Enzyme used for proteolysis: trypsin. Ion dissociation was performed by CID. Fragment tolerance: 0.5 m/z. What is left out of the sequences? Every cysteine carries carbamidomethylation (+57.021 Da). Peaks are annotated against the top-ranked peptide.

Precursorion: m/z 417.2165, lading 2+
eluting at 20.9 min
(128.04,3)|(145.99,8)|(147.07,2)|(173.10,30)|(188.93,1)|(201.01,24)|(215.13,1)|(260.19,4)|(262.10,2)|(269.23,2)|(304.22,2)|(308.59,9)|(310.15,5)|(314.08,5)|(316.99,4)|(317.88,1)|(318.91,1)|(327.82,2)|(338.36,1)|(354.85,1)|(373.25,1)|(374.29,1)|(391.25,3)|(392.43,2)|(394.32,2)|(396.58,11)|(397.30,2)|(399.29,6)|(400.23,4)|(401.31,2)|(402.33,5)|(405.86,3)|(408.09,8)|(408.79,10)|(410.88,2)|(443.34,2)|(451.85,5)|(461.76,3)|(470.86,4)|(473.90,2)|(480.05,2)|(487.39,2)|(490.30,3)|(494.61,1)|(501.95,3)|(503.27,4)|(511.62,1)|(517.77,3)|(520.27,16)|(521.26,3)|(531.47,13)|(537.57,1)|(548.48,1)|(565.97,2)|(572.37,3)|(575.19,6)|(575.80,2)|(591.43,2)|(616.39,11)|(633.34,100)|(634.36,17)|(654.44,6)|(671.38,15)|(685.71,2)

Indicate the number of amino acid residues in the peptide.
The peptide is 7 residues long.

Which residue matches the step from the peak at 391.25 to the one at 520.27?
The observed gap, 129.02, agrees with the residue mass of glutamate (E), 129.04.

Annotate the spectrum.
391.25 (y3 +EDK) | 520.27 (y4 +E) | 633.34 (y5 +L) | 201.01 (b2 +SL) | 314.08 (b3 +L) | 443.34 (b4 +E) | 572.37 (b5 +E) | 503.27 (y4-NH3) | 616.39 (y5-NH3) | 173.10 (a2) | 408.09 (parent-H2O^2) | 521.26 (y4 13C) | 634.36 (y5 13C)

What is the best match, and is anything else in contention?
SLLEEDK (0.99)

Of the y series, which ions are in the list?
y3, y4 and y5.

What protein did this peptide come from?
Phosphoglycerate kinase (pgk, P40924), residues 236 to 242.

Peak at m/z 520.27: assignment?
That peak, m/z 520.27, is y4: the last 4 residues (EEDK), charge 1+.

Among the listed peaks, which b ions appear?
b2, b3, b4 and b5.